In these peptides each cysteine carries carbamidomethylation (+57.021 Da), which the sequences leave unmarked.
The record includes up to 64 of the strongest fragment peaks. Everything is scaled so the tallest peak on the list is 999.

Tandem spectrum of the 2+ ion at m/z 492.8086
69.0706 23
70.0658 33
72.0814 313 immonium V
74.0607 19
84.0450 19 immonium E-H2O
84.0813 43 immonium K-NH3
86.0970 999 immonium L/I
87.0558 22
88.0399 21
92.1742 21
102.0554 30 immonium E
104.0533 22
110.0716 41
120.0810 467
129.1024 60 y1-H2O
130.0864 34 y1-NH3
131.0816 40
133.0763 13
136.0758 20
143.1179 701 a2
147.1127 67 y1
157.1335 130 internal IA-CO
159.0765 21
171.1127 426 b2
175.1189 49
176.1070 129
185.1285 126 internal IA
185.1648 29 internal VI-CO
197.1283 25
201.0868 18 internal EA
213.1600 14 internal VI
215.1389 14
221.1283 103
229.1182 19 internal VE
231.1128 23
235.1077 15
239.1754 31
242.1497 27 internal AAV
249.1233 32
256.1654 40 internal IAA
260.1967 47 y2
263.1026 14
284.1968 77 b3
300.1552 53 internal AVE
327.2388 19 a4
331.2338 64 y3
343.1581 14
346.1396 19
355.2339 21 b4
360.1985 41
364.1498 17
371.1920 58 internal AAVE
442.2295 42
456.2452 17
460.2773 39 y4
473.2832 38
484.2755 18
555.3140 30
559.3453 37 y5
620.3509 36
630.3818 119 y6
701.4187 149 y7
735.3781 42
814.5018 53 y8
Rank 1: AVIAAVEALK (99%)
Modifications: none
Chemical formula: C45H81N11O13
Theoretical neutral mass: 983.6015 Da
Share of listed intensity explained: 72%
From protein: Chaperonin GroEL (groL1, B6ENX0)
Species: Aliivibrio salmonicida
Measured neutral mass: 983.603 Da
Order not fixed by the main ion series: A1-V2

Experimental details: This one is from Aliivibrio salmonicida LFI1238. Conditions of this sample: strain: LFI1238; medium: minimal medium with 1% beta-chitin as sole carbon source; time: mid-exponential phase. The protease here was trypsin. Spectra were recorded on Q Exactive using HCD fragmentation.